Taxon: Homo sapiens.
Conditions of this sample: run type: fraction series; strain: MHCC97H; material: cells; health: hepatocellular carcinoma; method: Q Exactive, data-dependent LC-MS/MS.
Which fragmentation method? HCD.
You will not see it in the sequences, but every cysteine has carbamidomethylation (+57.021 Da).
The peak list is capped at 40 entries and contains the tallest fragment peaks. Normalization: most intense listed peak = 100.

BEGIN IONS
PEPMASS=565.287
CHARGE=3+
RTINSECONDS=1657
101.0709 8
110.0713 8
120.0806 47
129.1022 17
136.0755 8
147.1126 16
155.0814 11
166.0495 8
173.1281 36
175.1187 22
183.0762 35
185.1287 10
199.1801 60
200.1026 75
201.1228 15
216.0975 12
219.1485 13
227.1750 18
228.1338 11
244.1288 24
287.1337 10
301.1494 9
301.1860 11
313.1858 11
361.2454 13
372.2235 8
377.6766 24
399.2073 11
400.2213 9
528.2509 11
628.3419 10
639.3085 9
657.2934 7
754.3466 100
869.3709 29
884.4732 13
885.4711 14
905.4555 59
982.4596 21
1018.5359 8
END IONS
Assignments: imm(Q) at 101.0709; imm(H) at 110.0713; y1 at 175.1187; b2-NH3 at 183.0762; int IA at 185.1287; int II-CO at 199.1801; b2 at 200.1026; int TGG at 216.0975; int II at 227.1750; int GGI at 228.1338; int ATGG at 287.1337; b3 at 313.1858; y6^2+ at 377.6766; y3 at 399.2073; y4 at 528.2509; y5 at 657.2934; y6 at 754.3466; y7 at 869.3709; y8 at 982.4596
Possible peptides:
1) AQIATGGIIDPEESHR (very strong, 99%)
Calculated mass: 1692.8431 Da
Backbone bonds with an ion: 9 of 15